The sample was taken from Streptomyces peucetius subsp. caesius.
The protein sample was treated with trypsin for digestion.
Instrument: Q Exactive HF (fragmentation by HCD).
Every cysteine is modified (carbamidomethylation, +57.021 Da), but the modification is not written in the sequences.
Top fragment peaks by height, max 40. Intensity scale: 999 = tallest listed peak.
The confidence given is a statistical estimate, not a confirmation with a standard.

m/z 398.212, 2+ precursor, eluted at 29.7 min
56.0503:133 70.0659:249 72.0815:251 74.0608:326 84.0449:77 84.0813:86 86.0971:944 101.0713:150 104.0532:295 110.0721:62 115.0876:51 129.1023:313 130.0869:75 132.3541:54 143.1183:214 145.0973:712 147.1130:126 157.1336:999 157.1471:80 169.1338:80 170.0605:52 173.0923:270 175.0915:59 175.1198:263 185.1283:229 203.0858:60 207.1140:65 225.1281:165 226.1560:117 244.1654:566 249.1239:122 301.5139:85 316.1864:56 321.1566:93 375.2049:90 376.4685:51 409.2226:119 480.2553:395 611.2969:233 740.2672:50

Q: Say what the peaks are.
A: 175.1198 [y1+ +R], 409.2226 [y3+ +AY], 480.2553 [y4+ +A], 611.2969 [y5+ +M], 185.1283 [b2+ +AL], 321.1566 [y2-NH3+], 157.1336 [a2+], 175.0915 [MA-CO internal], 203.0858 [MA internal], 86.0971 [Imm-L/I], 104.0532 [Imm-M]

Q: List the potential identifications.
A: ALMAAYR (90%)

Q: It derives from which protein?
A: Insulinase family protein (OGH68_27895, A0ABY6ID21), residues 260 to 266.

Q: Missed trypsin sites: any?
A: Zero.